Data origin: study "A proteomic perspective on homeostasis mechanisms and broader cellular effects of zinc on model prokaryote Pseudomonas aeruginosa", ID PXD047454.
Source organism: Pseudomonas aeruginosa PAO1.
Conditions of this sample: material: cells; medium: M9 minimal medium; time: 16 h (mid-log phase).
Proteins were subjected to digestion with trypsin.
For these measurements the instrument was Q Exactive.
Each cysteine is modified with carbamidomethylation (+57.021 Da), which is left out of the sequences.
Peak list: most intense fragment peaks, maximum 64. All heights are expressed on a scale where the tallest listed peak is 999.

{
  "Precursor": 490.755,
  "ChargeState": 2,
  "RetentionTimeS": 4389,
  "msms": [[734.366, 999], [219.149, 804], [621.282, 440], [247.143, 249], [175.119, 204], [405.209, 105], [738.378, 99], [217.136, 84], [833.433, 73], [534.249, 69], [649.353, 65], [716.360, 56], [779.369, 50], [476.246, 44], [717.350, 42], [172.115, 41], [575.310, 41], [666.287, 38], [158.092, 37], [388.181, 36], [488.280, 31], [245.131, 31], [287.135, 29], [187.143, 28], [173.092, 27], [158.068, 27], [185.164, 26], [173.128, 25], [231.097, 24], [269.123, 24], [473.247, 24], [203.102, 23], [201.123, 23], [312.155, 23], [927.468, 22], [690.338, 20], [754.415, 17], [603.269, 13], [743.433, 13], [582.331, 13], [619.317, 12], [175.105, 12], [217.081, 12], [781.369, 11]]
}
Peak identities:
m/z 175.12: y(1)
m/z 405.21: y(3)
m/z 534.25: y(4)
m/z 621.28: y(5)
m/z 734.37: y(6)
m/z 833.43: y(7)
m/z 247.14: b(2)
m/z 158.09: y(1)-NH3
m/z 287.14: y(2)-NH3
m/z 388.18: y(3)-NH3
m/z 603.27: y(5)-H2O
m/z 716.36: y(6)-H2O
m/z 219.15: a(2)
m/z 173.13: internal LS-CO
m/z 201.12: internal LS
m/z 203.10: internal ET-CO
m/z 217.08: internal SE
m/z 231.10: internal ET
Proposed peptides:
1. FVLSETER | 99%
Calculated monoisotopic mass: 979.4975 Da
Explained intensity: 79%
Cleavages seen: 6 of 7
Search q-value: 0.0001
Source protein: NADH-quinone oxidoreductase subunit E (nuoE, Q9I0J8)
Species: Pseudomonas aeruginosa
Observed mass: 979.495 Da